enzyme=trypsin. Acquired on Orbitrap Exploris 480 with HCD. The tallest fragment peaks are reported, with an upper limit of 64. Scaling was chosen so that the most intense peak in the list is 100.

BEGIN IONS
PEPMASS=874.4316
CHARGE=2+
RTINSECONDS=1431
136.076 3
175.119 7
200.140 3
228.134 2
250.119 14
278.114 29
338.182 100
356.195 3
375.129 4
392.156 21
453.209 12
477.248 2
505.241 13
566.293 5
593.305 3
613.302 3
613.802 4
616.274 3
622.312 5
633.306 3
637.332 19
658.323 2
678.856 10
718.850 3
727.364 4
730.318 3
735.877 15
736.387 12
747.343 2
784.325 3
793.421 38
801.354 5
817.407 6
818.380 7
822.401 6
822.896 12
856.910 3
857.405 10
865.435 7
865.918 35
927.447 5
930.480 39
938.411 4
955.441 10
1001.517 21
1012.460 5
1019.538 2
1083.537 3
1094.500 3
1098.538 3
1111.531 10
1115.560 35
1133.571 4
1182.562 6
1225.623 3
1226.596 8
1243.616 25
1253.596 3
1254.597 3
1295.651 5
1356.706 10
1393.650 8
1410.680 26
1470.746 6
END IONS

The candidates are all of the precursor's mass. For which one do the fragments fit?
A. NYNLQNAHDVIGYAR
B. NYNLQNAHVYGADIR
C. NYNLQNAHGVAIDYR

C, which is NYNLQNAHGVAIDYR. For the b and y ions, the match counts are 19 for A, 19 for B and 28 for C.

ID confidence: very high, 99%
What each peak is:
Imm-Y: 136.076
y1: 175.119
NL-CO internal: 200.140
NL internal: 228.134
a2: 250.119
b2: 278.114
y2: 338.182
NLQ internal: 356.195
b3-NH3: 375.129
b3: 392.156
y3: 453.209
a4: 477.248
b4: 505.241
y4: 566.293
y11-H2O++: 613.302
y11-NH3++: 613.802
b5-NH3: 616.274
y11++: 622.312
b5: 633.306
y5: 637.332
y12++: 678.856
y13-NH3++: 727.364
b6-NH3: 730.318
y13++: 735.877
b6: 747.343
y7: 793.421
b7-NH3: 801.354
y14++: 817.407
b7: 818.380
parent-NH3++: 865.918
a8: 927.447
y8: 930.480
b8-NH3: 938.411
b8: 955.441
y9: 1001.517
b9: 1012.460
a10: 1083.537
b10-NH3: 1094.500
y10-NH3: 1098.538
b10: 1111.531
y10: 1115.560
b11: 1182.562
y11-NH3: 1226.596
y11: 1243.616
b12: 1295.651
y12: 1356.706
b13-NH3: 1393.650
b13: 1410.680
y13: 1470.746